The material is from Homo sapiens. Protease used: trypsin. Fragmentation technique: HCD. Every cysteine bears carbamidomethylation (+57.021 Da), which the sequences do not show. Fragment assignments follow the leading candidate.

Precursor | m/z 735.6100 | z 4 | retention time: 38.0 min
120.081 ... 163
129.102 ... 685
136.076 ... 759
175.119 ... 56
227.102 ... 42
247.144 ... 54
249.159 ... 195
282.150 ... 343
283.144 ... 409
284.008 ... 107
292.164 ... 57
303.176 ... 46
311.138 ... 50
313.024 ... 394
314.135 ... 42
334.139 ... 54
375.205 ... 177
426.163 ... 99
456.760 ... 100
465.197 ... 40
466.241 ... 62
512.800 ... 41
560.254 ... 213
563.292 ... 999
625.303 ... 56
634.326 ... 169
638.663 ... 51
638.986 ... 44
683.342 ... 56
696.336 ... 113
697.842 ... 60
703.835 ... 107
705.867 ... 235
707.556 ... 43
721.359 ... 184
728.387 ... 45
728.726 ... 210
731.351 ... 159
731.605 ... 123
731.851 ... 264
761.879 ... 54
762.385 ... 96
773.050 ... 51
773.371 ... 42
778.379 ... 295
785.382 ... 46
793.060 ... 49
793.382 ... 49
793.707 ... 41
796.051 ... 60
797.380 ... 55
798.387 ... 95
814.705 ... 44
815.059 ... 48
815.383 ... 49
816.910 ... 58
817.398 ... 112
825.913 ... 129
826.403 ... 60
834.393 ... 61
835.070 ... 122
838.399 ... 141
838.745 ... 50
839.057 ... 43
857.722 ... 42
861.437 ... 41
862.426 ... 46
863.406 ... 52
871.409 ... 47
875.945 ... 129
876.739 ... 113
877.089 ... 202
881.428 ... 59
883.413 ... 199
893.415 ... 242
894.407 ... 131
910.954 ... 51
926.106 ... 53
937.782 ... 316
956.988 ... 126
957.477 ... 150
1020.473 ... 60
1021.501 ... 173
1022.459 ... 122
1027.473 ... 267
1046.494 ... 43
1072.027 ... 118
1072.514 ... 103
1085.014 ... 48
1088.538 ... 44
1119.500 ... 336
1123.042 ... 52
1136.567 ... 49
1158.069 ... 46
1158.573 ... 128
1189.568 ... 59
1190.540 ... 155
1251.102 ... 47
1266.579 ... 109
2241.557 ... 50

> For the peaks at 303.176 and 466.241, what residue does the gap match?
Gap: 163.065 | Match: tyrosine (Y) | Residue mass: 163.063

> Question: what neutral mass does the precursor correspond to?
2938.411 Da, where the mass equals 4 times (m/z − 1.00728).

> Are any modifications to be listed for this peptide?
No reportable modification.

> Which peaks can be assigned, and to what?
imm. F at 120.081; imm. Y at 136.076; y1 at 175.119; int PE at 227.102; y5²⁺ at 282.150; a2 at 283.144; y3 at 303.176; b2 at 311.138; int FDA at 334.139; b3 at 426.163; y4 at 466.241; y11²⁺ at 560.254; y5 at 563.292; y6 at 634.326; y13²⁺ at 697.842; y7 at 721.359; precursor-NH3⁴⁺ at 731.351; precursor-NH3⁴⁺+i at 731.605; precursor-NH3⁴⁺+2i at 731.851; y14²⁺ at 761.879; y14²⁺+i at 762.385; b13²⁺ at 773.371; y8 at 778.379; b21³⁺ at 793.060; y15-H2O²⁺ at 816.910; y15²⁺ at 825.913; y23³⁺ at 838.745; y24³⁺ at 877.089; y16-NH3²⁺ at 881.428; y9 at 893.415; b15²⁺ at 910.954; y25³⁺ at 926.106; y10 at 1022.459; b18-H2O²⁺ at 1072.514; y11 at 1119.500; y12 at 1266.579

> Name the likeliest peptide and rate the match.
YFDAATTEYVQKKKFPEDGSAPYGAR
Chance of being right: 99%

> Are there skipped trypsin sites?
3 left uncut: after K12, K13 and K14.